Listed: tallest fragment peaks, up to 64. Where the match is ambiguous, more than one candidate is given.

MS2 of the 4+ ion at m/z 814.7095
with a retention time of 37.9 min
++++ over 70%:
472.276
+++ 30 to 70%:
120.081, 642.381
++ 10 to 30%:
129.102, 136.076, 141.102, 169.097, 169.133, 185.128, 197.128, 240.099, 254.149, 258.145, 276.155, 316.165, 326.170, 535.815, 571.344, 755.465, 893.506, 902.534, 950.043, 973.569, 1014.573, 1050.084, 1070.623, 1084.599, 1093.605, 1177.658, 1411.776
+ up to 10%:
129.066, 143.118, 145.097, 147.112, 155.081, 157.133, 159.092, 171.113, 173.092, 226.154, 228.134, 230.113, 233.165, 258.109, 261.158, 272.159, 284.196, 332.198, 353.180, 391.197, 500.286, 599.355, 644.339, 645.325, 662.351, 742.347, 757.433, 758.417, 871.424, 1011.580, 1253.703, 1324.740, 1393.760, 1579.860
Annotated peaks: y1+ +K at 147.11, y2+ +E at 276.16, y4+ +PV at 472.28, y5+ +V at 571.34, y6+ +A at 642.38, y7+ +L at 755.47, y8+ +F at 902.53, y9+ +A at 973.57, y10+ +P at 1070.62, y10++ at 535.82, b2+ +AT at 173.09, b3+ +V at 272.16, b6+ +LNY at 662.35, b16++ at 893.51, b17++ +L at 950.04, b18++ +E at 1014.57, b19++ +A at 1050.08, b20++ +S at 1093.61, y1-H2O+ at 129.10, y2-H2O+ at 258.15, y19-H2O++ at 1011.58, b2-H2O+ at 155.08, b3-H2O+ at 254.15, b6-H2O+ at 644.34, b6-NH3+ at 645.33, b20-H2O++ at 1084.60, a2+ at 145.10, internal PA-CO at 141.10, internal AV-CO at 143.12, internal LA-CO at 157.13, internal PA at 169.10, internal VP-CO at 169.13, internal AV at 171.11, internal LA at 185.13, internal VP at 197.13, internal PK at 226.15, internal LN at 228.13, internal FL-CO at 233.17, internal FL at 261.16, internal LAV at 284.20, internal PAF at 316.17, internal PVE at 326.17, internal AFL at 332.20, internal LNY at 391.20, internal PAFLA at 500.29, internal PAFLAV at 599.36, immonium F at 120.08, immonium Y at 136.08
Call: ATVLNYLPKCIRVSVQLEASPAFLAVPVEK
Probability correct: 99%
PTMs: none | Elemental formula: C150H247N37O41S | Monoisotopic mass: 3254.8101 Da | Error: -0.4 ppm | Bonds covered: 16 of 29 | Protein match: Alpha-2-macroglobulin (A2M, P01023) | Species: Homo sapiens | Observed mass: 3254.809 Da | Order not shown by the fragments: A1-T2, L4-Y6, L7-Q16, P27-V28

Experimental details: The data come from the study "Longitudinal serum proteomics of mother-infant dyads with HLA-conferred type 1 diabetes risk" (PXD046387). The sample was prepared from Homo sapiens. Digested with trypsin. Fragmentation by HCD; spectra measured on Q Exactive HF.